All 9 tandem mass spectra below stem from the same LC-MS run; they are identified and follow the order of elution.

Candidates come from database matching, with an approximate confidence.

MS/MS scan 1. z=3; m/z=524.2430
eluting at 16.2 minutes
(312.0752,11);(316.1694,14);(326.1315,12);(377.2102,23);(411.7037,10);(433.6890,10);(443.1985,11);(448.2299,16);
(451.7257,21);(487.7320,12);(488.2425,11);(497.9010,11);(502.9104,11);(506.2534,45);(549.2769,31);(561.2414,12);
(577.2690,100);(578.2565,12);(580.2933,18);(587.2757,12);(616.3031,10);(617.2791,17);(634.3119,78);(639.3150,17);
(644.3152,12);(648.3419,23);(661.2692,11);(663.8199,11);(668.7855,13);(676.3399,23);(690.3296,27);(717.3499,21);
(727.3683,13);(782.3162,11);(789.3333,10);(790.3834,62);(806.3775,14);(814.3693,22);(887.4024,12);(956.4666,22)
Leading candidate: YRQEVNM[+15.9949]GAETTR
Probability correct: 0.99
Ions assigned: y3 (377.21), b3 (448.23), y4-H2O (488.24), prec-CH4SO+++ (502.91), y4 (506.25), a4 (549.28), b4 (577.27), y6-H2O (616.30), y6-NH3 (617.28), y6 (634.31), a5 (648.34), b5 (676.34), y7-CH4SO (717.35), b6 (790.38)

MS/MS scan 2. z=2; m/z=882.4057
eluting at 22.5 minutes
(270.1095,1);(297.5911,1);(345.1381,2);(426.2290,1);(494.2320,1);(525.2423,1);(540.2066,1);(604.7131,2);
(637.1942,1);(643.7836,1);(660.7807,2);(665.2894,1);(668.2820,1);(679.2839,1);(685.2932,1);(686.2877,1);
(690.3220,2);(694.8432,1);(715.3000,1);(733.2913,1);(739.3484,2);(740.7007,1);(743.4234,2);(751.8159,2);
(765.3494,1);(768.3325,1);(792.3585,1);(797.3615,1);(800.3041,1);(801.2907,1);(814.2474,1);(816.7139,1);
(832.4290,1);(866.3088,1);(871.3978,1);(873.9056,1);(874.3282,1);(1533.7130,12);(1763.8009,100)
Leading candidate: TEGPHYSVTSDEQSVK
Probability correct: 0.90
Ions assigned: b3-H2O (270.11), b6 (685.29), y12++ (690.32), b8 (871.40), y14 (1533.71), prec (1763.80)

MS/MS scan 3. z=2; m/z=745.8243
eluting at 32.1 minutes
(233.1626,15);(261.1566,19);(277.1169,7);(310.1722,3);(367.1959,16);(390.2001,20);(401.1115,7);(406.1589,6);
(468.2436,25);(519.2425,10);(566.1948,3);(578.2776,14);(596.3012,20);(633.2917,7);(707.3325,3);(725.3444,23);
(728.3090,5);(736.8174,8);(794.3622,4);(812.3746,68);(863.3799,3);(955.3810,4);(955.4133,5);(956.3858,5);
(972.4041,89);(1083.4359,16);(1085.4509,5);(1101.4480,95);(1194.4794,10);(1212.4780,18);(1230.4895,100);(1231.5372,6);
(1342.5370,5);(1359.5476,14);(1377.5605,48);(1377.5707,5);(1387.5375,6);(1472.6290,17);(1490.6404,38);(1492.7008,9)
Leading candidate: LFEEC[+57.0215]SEQTGYK
Probability correct: 0.99
Ions assigned: a2 (233.16), b2 (261.16), internal FE (277.12), y2 (310.17), y3 (367.20), b3 (390.20), internal FEE (406.16), y4 (468.24), b4 (519.24), y5 (596.30), y6-H2O (707.33), y6 (725.34), prec-H2O++ (736.82), y7-H2O (794.36), y7 (812.37), y8-NH3 (955.38), y8 (972.40), y9-H2O (1083.44), y9 (1101.45), y10-H2O (1212.48), y10 (1230.49), y11-H2O (1359.55), y11 (1377.56), prec (1490.64)

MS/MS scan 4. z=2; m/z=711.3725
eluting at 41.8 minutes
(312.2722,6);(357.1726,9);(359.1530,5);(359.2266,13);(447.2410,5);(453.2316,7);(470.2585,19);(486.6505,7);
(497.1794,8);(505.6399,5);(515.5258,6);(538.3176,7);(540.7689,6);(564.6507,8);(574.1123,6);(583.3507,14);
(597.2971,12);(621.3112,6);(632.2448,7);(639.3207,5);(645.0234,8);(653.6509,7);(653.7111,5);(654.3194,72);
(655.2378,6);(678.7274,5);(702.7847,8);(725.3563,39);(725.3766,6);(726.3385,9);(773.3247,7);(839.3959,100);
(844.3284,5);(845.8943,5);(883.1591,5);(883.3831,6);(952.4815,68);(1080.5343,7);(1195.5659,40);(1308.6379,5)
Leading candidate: LIDQINAGASTYR
Probability correct: 0.99
Ions assigned: internal IDQ (357.17), b4-NH3 (453.23), b4 (470.26), y10++ (540.77), y5 (597.30), y6 (654.32), y7 (725.36), y8 (839.40), y9 (952.48), y10 (1080.53), y11 (1195.57), y12 (1308.64)

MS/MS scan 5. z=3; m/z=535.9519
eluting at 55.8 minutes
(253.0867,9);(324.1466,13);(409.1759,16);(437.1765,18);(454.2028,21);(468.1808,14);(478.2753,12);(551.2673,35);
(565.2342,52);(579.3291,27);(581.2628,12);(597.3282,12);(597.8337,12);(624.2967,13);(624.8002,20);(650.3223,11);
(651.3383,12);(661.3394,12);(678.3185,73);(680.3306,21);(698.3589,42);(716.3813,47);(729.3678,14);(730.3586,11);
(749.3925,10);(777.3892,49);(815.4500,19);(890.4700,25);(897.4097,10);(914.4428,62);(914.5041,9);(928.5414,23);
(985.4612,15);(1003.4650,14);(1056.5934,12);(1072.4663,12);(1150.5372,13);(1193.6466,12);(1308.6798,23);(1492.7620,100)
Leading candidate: IPSDHQIVHWFVK
Probability correct: 0.99
Ions assigned: internal HW (324.15), internal PSDH (437.18), internal SDHQ (468.18), internal HQIV (478.28), internal PSDHQ (565.23), y4 (579.33), y9++ (597.33), y9++ 13C (597.83), a6 (650.32), b6 (678.32), y11++ (698.36), y5 (716.38), y6 (815.45), b8 (890.47), y7 (928.54), y8 (1056.59), y9 (1193.65), y10 (1308.68), y12 (1492.76)

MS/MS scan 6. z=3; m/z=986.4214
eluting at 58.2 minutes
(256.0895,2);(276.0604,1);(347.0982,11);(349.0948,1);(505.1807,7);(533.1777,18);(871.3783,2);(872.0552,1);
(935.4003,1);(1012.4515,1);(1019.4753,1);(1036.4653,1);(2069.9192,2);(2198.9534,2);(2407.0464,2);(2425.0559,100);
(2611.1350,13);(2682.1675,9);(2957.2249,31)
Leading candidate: DC[+57.0215]AWPEETVTSC[+57.0215]VDC[+57.0215]KPGTIC[+57.0215]QESK
Probability correct: 0.90
Ions assigned: b2 (276.06), b3 (347.10), a4 (505.18), b4 (533.18), y16++ (935.40), y9 (1019.48), y18 (2069.92), y19 (2198.95), y21-H2O (2407.05), y21 (2425.06), y22 (2611.14), y23 (2682.17), prec (2957.22)

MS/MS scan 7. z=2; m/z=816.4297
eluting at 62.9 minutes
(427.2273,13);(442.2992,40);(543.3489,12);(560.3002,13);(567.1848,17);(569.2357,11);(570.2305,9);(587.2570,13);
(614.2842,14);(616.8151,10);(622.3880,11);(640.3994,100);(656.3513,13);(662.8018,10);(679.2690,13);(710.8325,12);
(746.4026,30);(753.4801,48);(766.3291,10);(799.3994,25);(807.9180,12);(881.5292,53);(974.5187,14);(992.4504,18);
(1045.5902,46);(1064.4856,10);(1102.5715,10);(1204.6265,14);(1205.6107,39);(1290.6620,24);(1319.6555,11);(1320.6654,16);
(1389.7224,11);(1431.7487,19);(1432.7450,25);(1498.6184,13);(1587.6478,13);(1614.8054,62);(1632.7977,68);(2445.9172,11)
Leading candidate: LEVSTQDISVLQDGK
Probability correct: 0.90
Ions assigned: y5 (560.30), y7 (746.40), prec-NH3++ (807.92), y9 (974.52), y10 (1102.57), y12 (1290.66), y13 (1389.72)

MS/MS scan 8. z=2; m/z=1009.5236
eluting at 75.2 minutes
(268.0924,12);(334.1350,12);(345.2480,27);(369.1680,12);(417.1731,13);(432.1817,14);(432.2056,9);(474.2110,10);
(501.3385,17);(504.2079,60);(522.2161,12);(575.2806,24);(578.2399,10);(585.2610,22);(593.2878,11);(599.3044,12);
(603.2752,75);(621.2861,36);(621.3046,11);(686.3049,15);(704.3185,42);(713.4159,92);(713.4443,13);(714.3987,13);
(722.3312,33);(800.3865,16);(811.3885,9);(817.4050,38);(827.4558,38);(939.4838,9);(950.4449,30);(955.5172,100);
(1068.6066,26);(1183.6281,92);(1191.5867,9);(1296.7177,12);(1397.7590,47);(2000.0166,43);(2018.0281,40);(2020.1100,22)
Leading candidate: AFDTSVTIDIQNPDGVVVK
Probability correct: 0.99
Ions assigned: b3 (334.14), y3 (345.25), b4-H2O (417.17), y5 (501.34), b5-H2O (504.21), b5 (522.22), a6 (593.29), b6-H2O (603.28), b6 (621.29), b7-H2O (704.32), y7 (713.42), b7 (722.33), b8-H2O (817.41), y8 (827.46), b9 (950.44), y9 (955.52), y10 (1068.61), y11 (1183.63), b11 (1191.59), y12 (1296.72), y13 (1397.76), prec (2018.03)

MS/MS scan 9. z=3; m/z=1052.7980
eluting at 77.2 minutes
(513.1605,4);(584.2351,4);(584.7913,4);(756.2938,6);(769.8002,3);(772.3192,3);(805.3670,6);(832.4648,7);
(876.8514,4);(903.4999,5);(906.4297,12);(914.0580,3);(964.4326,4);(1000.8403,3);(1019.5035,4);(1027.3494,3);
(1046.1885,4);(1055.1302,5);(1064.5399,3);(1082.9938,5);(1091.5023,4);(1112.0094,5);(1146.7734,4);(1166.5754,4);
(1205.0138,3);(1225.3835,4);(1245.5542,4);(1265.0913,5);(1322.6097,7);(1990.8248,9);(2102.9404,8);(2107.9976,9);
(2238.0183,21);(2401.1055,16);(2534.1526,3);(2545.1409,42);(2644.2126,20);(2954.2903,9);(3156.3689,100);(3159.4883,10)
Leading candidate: SDYM[+15.9949]VGSYGPRPNEEYEFLTTMEEAPK
Probability correct: 0.90
Ions assigned: b4 (513.16), b7 (756.29), y7 (805.37), y8 (906.43), y16++ (964.43), y9 (1019.50), y10 (1166.58), y23++ (1322.61), b17 (1990.82), y19 (2238.02), y20 (2401.11), y22 (2545.14), y23 (2644.21), y25 (2954.29), prec (3156.37)

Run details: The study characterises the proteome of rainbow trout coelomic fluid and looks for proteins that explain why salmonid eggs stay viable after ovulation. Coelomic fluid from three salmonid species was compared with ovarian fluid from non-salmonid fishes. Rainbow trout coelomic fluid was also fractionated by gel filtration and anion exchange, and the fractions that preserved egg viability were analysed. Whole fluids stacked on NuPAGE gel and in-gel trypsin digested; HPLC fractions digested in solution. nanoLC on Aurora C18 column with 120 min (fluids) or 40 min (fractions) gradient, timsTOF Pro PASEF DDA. Digest: trypsin. The experiment used timsTOF Pro as its mass spectrometer.